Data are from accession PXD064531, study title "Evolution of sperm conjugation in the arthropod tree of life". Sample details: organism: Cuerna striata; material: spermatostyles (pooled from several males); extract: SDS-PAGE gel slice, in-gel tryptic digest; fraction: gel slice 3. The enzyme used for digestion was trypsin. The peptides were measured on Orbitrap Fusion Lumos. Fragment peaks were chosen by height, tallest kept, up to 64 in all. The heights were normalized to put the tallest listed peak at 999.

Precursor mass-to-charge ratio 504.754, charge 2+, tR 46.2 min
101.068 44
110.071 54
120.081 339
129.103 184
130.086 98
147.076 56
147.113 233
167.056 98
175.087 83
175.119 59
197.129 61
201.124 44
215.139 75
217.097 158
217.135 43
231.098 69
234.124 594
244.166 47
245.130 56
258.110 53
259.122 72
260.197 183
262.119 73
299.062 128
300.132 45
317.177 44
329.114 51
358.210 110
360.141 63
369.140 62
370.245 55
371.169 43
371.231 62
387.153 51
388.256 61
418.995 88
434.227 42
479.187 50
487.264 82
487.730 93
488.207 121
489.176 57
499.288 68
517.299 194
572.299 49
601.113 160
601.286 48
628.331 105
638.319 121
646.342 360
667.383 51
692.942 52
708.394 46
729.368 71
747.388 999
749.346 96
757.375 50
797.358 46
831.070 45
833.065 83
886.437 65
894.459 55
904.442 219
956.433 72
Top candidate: NFTEEQLK
ID confidence: near certain, 99%
Alternative assignments: -
Modified residues: none
Formula: C44H69N11O16
Monoisotopic mass: 1007.4924 Da
Intensity explained: 55%
Protein: Transgelin (g.10536, A0A1B6FMU2)
Position in protein: 152-159
Peak labels:
747.388: y6
234.124: a2
646.342: y5
120.081: Imm-F
147.113: y1
517.299: y4
129.103: y1-H2O
260.197: y2
628.331: y5-H2O
130.086: y1-NH3
262.119: b2
231.098: internal TE
499.288: y4-H2O
360.141: internal TEE
369.140: internal EEQ-H2O
371.231: y3-NH3
388.256: y3
370.245: y3-H2O
894.459: y7
258.110: internal EQ
387.153: internal EEQ